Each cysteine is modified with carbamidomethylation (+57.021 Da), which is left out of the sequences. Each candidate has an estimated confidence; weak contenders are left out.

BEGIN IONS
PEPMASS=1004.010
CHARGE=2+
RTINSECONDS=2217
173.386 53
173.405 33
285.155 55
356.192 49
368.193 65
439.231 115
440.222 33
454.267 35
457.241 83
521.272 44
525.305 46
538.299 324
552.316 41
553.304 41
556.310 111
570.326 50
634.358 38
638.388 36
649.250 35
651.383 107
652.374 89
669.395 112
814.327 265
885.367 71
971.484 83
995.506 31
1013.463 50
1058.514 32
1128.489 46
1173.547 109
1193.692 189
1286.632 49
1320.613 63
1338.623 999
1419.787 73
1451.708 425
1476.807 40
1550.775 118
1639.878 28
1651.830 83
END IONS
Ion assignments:
285.155,b3+
356.192,b4+
439.231,b5-H2O+
454.267,int PLDK
457.241,b5+
525.305,int PLDKA
538.299,b6-H2O+
556.310,b6+
649.250,int PEGYSD
651.383,b7-H2O+
652.374,b7-NH3+
669.395,b7+
814.327,y7+
885.367,y8+
1013.463,y9+
1128.489,y10+
1193.692,b12+
1320.613,y12-H2O+
1338.623,y12+
1419.787,b14+
1451.708,y13+
1476.807,b15+
1550.775,y14+
1639.878,b16+
1651.830,y15+
Sequences that fit:
#1 AVNATVLPLDKAPEGYSDF, almost certain, 99%
Molecular formula: C91H139N21O30; Intensity explained: 83%; Organism: Ferrimicrobium acidiphilum; Specificity: one end was not made by the enzyme; Residues whose order the peaks leave open: A1-N3, P8-L9, P13-E14, S17-F19

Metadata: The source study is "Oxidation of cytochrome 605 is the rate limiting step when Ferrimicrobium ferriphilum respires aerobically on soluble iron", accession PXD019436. The sample was taken from Ferrimicrobium acidiphilum DSM 19497. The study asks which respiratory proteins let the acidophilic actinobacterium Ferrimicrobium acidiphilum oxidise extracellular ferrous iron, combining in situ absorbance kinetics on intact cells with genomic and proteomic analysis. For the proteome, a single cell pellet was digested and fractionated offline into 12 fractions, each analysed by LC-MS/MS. The digestion used trypsin. Acquired on Orbitrap Fusion with HCD.